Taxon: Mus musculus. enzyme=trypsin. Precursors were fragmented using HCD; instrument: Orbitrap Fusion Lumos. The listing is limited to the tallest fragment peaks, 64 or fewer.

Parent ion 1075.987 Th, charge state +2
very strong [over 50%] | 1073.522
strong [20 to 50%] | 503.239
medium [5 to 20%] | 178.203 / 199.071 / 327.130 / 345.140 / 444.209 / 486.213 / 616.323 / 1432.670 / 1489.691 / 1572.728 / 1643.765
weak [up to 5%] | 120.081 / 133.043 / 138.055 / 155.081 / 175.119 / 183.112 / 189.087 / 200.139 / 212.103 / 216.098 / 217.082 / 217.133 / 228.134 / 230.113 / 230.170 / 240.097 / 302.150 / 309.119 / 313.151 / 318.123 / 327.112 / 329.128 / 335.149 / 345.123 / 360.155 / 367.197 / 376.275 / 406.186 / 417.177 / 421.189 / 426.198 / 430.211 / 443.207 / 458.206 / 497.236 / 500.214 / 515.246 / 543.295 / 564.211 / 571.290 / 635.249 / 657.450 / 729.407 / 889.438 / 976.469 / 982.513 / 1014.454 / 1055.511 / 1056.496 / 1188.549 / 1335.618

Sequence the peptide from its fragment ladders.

The precursor has m/z 1075.987 and charge 2+, which gives a neutral mass of 2149.959 Da.

y series from the C-terminal end, starting value H2O + H+ (19.018):
y1 175.119: +156.101 = R
y2 335.149: +160.030 = C(+57.02)
y3 406.186: +71.037 = A
y4 503.239: +97.053 = P
y5 616.323: +113.084 = L/I
y6 729.407: +113.084 = L/I
y7 889.438: +160.031 = C(+57.02)
y8 976.469: +87.031 = S
y9 1073.522: +97.053 = P
y10 1188.549: +115.027 = D
y11 1335.618: +147.069 = F
y12 1432.670: +97.052 = P
y13 1489.691: +57.021 = G
Subtracting the last y ion from MH+: 661.28 = unidentified residues

From a start of one proton (1.007), the b ions read from the N-terminal end:
b2 217.082: +216.075 = a gap (could be D + T, or E + S, in either order)
b3 345.140: +128.058 = Q
b4 444.209: +99.069 = V
b5 515.246: +71.037 = A

b 515.246 plus y 1489.691 differs from the neutral mass plus two protons by 147.04 = M(+15.99)

Putting the steps together: [216.075 Da]QVAM[+15.9949]GPFDPSC[+57.0215]LLPAC[+57.0215]R. This is not a full sequence. Read L as L or I.

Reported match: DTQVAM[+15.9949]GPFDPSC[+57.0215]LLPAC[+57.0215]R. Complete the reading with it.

216.075 = DT (calculated 216.075)
Whole peptide: calculated 2149.959 Da, measured 2149.959.

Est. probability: 0.99
Matched peaks:
m/z 175.119: y1 +R
m/z 335.149: y2 +C[+57.0215]
m/z 406.186: y3 +A
m/z 503.239: y4 +P
m/z 616.323: y5 +L
m/z 729.407: y6 +L
m/z 889.438: y7 +C[+57.0215]
m/z 976.469: y8 +S
m/z 1073.522: y9 +P
m/z 1188.549: y10 +D
m/z 1335.618: y11 +F
m/z 1432.670: y12 +P
m/z 1489.691: y13 +G
m/z 217.082: b2 +DT
m/z 345.140: b3 +Q
m/z 444.209: b4 +V
m/z 515.246: b5 +A
m/z 318.123: y2-NH3
m/z 486.213: y4-NH3
m/z 1055.511: y9-H2O
m/z 1056.496: y9-NH3
m/z 1572.728: y14-CH4SO
m/z 1643.765: y15-CH4SO
m/z 199.071: b2-H2O
m/z 327.130: b3-H2O
m/z 426.198: b4-H2O
m/z 497.236: b5-H2O
m/z 1014.454: b10-CH4SO
m/z 189.087: a2
m/z 155.081: internal GP
m/z 200.139: internal QV-CO
m/z 212.103: internal TQ-H2O
m/z 228.134: internal QV
m/z 230.113: internal TQ
m/z 302.150: internal GPF
m/z 327.112: internal PSC[+57.0215]-H2O
m/z 329.128: internal PAC[+57.0215]
m/z 345.123: internal PSC[+57.0215]
m/z 360.155: internal PFD
m/z 417.177: internal GPFD
m/z 458.206: internal PSC[+57.0215]L
m/z 571.290: internal PSC[+57.0215]LL
m/z 120.081: imm F
m/z 133.043: imm C(cam)